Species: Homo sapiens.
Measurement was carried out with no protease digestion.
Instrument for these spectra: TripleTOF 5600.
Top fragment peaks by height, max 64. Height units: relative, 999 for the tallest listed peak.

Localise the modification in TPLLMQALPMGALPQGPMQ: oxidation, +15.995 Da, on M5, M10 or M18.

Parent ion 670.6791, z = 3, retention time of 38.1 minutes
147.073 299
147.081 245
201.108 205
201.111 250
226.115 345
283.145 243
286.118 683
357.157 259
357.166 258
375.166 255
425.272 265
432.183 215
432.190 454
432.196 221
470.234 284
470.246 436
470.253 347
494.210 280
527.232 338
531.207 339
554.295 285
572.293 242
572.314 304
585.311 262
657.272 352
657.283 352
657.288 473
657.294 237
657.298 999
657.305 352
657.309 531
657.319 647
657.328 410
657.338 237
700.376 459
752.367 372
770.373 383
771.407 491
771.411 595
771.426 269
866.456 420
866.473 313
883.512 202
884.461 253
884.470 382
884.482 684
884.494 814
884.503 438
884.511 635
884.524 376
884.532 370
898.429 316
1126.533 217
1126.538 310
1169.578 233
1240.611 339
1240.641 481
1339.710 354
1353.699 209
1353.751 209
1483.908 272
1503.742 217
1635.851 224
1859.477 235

The assignment to M5 agrees with b6 at 700.376, b7 at 771.407 and b8 at 884.494, while the assignment to M10 does not. The fragment evidence, b7 at 771.407, b8 at 884.494 and b12 at 1240.641, agrees with M5 but not with M18. The modification sits at M5, so the peptide is TPLLM[+15.9949]QALPMGALPQGPMQ.

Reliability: firm
Peak annotations: 147.073 -> y1 +Q | 375.166 -> y3 +PM | 432.190 -> y4 +G | 657.305 -> y6 +PQ | 770.373 -> y7 +L | 898.429 -> y9 +GA | 1126.538 -> y11 +PM | 425.272 -> b4 | 572.314 -> b5 +M[+15.9949] | 700.376 -> b6 +Q | 771.407 -> b7 +A | 884.494 -> b8 +L | 1169.578 -> b11 +PMG | 1240.641 -> b12 +A | 1353.751 -> b13 +L | 1635.851 -> b16 +PQG | 357.157 -> y3-H2O | 554.295 -> b5-H2O | 866.473 -> b8-H2O | 286.118 -> internal PMG | 470.246 -> internal PMGAL